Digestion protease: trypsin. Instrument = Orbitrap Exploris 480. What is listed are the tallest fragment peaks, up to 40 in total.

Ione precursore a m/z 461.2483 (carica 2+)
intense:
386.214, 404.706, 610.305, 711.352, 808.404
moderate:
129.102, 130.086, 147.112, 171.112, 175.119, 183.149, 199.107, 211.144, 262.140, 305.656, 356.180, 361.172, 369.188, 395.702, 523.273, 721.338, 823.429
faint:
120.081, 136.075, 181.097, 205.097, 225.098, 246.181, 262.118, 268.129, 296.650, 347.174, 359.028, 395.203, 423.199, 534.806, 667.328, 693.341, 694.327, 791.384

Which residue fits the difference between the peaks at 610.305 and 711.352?
Measured gap 101.047 versus residue mass 101.048: a match to threonine (T).

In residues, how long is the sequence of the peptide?
The peptide is 8 residues long.

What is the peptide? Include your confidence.
LPTSHPNR
Confidence: 99%

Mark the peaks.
{"171.11": "internal PT-CO", "175.12": "y1", "181.10": "internal PT-H2O", "183.15": "a2", "199.11": "internal PT", "211.14": "b2", "225.10": "internal SH", "262.14": "y4++", "296.65": "y5-H2O++", "305.66": "y5++", "347.17": "y6-H2O++", "356.18": "y6++", "369.19": "y3-NH3", "386.21": "y3", "395.70": "y7-H2O++", "404.71": "y7++", "423.20": "internal PTSH", "523.27": "y4", "610.31": "y5", "693.34": "y6-H2O", "694.33": "y6-NH3", "711.35": "y6", "791.38": "y7-NH3", "808.40": "y7"}

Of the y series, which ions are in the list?
y1, y3, y4, y5, y6 and y7.